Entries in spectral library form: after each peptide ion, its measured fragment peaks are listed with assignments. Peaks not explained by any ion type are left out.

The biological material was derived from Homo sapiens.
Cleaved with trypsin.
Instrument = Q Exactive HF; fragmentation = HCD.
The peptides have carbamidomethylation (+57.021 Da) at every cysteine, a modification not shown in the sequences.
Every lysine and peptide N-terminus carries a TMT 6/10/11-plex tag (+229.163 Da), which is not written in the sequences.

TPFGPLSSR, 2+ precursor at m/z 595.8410
112.087   9 immonium R-NH3
120.081   6 immonium F
155.082   11 int. GP
158.092   18 y1-NH3
175.119   35 y1
183.149   8 int. PL-CO
211.144   7 int. PL
230.170   100 tag ion
262.151   8 y2
268.165   6 int. GPL
298.176   7 int. PLS
302.150   12 int. PFG
303.223   51 a1
331.218   42 b1
332.156   11 y3-NH3
349.183   6 y3
355.197   6 int. GPLS
512.286   8 int. PFGPL
542.293   8 y5-NH3
547.344   6 a3
559.320   9 y5
575.339   9 b3
586.835   5 precursor-H2O++
599.316   16 y6-NH3
616.341   21 y6
632.361   62 b4
763.409   16 y7
814.502   7 a6
842.452   10 y8-H2O
842.498   5 b6
843.435   13 y8-NH3
860.462   82 y8
Reliability: firm

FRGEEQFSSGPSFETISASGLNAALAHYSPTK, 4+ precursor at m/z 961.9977
110.072   55 immonium H
120.081   30 immonium F
167.082   7 int. PS-H2O
185.092   7 int. PS
186.087   6 int. NA
209.103   15 int. AH
230.170   41 tag ion
257.125   6 int. NAA
273.134   9 int. HY-CO
277.118   7 int. FE
301.130   15 int. HY
376.276   38 y1
477.324   12 y2
488.756   9 b6++
562.292   7 b7++
574.377   90 y3
596.802   6 b8-H2O++
605.806   10 b8++
640.318   7 b9-H2O++
649.323   10 b9++
661.408   100 y4
668.827   6 b10-H2O++
669.330   7 b10-H2O++ isotope
677.833   25 b10++
760.871   18 b12-H2O++
769.875   28 b12++
824.472   57 y5
834.405   8 b13-H2O++
843.411   11 b13++
848.446   11 b5
907.931   36 b14++
949.450   22 b15-H2O++
949.951   30 b15-H2O++ isotope
958.454   25 b15++
976.505   8 b6
1014.995   6 b16++
1032.569   23 y7
1049.508   12 b17-H2O++
1058.514   7 b17++
1095.578   9 a7
1123.575   7 b7
1145.653   8 y8
1210.605   6 b8
1216.689   6 y9
1269.645   8 a9
1279.629   6 b22++
1297.640   8 b9
1326.664   6 a10
1354.661   14 b10
Reliability: firm